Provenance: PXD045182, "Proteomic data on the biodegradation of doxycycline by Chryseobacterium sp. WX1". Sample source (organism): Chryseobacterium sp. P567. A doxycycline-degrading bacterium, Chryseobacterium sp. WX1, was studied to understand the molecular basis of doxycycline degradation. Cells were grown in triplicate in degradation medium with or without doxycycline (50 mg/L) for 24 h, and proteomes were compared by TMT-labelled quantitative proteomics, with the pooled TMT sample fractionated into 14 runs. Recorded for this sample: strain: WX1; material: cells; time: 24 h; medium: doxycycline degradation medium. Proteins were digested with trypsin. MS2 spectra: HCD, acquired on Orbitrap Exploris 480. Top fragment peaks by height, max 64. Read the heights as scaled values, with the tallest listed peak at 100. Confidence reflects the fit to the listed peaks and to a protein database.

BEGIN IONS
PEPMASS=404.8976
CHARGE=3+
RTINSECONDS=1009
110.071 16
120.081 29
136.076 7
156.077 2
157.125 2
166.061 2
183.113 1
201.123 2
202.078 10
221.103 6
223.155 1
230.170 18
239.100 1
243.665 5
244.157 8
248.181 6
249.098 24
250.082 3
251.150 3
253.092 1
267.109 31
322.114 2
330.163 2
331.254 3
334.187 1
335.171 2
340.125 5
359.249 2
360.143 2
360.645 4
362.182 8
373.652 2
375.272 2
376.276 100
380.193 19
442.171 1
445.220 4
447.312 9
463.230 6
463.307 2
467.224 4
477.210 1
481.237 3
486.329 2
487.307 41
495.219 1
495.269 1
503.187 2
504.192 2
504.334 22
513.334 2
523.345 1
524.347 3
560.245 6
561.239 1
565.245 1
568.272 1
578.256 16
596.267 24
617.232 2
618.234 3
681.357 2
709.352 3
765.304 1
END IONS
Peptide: EHLTDLQK[TMT6plex]
Conf.: confident, 99%
Could also be: nothing close
Modified residues: a TMT 6/10/11-plex tag on K8
Theoretical neutral mass: 1211.6713 Da
Matched intensity: 71%
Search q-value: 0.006
Matched peaks: y1 at 376.276; y2-NH3 at 487.307; b2 at 267.109; b2-H2O at 249.098; b5 at 596.267; y2 at 504.334; b3 at 380.193; tag ion at 230.170; b5-H2O at 578.256; H immonium at 110.071; y2-NH3^2+ at 244.157; b3-H2O at 362.182; b4-H2O at 463.230; internal HLTD at 467.224; b6 at 709.352; internal HL at 251.150; b4 at 481.237; y1-NH3 at 359.249; internal LTD at 330.163; a6 at 681.357; internal HL-CO at 223.155; a5 at 568.272